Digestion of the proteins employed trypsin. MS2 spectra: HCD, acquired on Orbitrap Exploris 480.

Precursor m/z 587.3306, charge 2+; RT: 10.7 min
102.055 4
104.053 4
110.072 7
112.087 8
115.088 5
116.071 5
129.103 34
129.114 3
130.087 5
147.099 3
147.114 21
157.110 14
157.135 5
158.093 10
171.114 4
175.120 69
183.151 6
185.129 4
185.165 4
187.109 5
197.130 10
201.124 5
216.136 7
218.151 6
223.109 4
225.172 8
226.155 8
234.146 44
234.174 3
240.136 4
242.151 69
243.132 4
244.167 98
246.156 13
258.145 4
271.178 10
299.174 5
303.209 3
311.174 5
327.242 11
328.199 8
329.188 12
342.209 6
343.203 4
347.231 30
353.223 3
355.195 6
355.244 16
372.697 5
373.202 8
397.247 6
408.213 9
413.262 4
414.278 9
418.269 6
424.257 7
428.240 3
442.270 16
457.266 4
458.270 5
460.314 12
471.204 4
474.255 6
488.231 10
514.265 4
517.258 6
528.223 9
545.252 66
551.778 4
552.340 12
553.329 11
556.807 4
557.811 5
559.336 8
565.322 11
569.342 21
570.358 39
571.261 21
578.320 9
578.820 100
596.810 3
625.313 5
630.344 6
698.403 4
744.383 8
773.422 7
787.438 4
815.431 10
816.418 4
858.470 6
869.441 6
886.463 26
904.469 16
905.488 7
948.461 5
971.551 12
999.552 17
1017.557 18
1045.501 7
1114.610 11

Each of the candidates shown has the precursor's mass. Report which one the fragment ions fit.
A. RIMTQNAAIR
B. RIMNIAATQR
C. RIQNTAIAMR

RIMTQNAAIR, option A. How many b and y ions does each candidate match? 11 for A, 5 for B and 4 for C.

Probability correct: 99%
Annotated peaks:
- y1 +R, 175.120
- y7, 773.422
- y8 +M, 904.469
- y9 +I, 1017.557
- b5, 630.344
- b6 +N, 744.383
- b6²⁺, 372.697
- b7 +A, 815.431
- b7²⁺, 408.213
- b8 +A, 886.463
- b9 +I, 999.552
- y1-H2O, 157.110
- y1-NH3, 158.093
- y2-NH3, 271.178
- y3-NH3, 342.209
- b8-NH3, 869.441
- a1, 129.114
- a8, 858.470
- a9, 971.551
- precursor-H2O²⁺, 578.320
- precursor-NH3²⁺, 578.820
- imm M, 104.053
- imm R-NH3, 112.087